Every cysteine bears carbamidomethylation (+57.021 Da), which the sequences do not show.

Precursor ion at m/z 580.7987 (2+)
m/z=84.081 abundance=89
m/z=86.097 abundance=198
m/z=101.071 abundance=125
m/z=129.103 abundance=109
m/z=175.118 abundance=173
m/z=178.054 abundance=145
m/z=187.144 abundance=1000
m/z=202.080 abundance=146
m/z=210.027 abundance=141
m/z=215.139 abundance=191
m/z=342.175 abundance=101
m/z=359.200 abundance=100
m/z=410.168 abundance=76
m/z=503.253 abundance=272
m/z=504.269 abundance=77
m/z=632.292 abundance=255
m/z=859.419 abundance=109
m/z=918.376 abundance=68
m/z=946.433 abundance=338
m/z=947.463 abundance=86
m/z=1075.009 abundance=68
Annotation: 187.144: a2 | 946.433: y9 | 503.253: y5 | 632.292: y6 | 86.097: imm L/I | 215.139: b2 | 175.118: y1 | 202.080: int(SN) | 859.419: y8 | 342.175: y3-NH3 | 359.200: y3
Possible identities:
- TISNLEGSPSR (very high)
Modifications: none
Chemical formula: C47H81N15O19
Calculated mass: 1159.5833 Da
Error: -0.4 ppm
Share of listed intensity explained: 75%
Bond coverage: 6 of 10
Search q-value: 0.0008

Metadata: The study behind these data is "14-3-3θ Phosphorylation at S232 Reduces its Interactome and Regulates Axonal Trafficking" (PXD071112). Species sampled: Mus musculus. Experimental condition: material: cerebral cortex; genotype: 14-3-3θ S232A knock-in; sex: male; time: 3 months of age; extract: anti-14-3-3θ immunoprecipitation. The digesting enzyme was trypsin. MS/MS on LTQ Orbitrap Velos, fragmentation by HCD.